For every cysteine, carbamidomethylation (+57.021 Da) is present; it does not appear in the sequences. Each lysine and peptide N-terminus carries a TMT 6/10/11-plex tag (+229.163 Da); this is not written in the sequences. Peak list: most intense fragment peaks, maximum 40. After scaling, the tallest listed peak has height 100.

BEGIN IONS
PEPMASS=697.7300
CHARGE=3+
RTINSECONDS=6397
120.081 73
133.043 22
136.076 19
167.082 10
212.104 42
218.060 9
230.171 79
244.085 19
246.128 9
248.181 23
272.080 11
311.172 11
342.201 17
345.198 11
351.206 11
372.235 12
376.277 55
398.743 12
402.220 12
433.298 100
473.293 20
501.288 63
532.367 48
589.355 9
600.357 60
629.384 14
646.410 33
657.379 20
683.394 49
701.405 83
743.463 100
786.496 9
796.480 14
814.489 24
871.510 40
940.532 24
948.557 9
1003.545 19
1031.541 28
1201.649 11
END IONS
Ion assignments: 120.081 (immonium F), 133.043 (immonium C(cam)), 212.104 (internal PN), 218.060 (internal GC), 230.171 (whole tag), 311.172 (internal PNV), 345.198 (b1), 372.235 (y5++), 376.277 (y1), 402.220 (b2), 433.298 (y2), 473.293 (a3), 501.288 (b3), 532.367 (y3), 600.357 (b4), 629.384 (y4-NH3), 646.410 (y4), 683.394 (b5-H2O), 701.405 (b5), 743.463 (y5), 786.496 (a6), 796.480 (b6-H2O), 814.489 (b6), 871.510 (b7), 1003.545 (a8), 1031.541 (b8), 1201.649 (b10)
Potential peptides:
#1 DGVVTIGCIGFPNVGK | 99%
Precursor mass error: +3.9 ppm | Matched intensity: 84% | Cleavages seen: 14 of 15 | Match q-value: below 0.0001 | Organism: Mus musculus | Precursor neutral mass: 2090.168 Da | Residues the ladder does not order: I9-G10

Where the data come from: The biological material was derived from Mus musculus. Sample details: material: spinal cord, Triton X-100 insoluble fraction; extract: 0.5% Triton X-100 insoluble fraction. Digestion enzyme: trypsin. The peptides were measured on Orbitrap Fusion Lumos.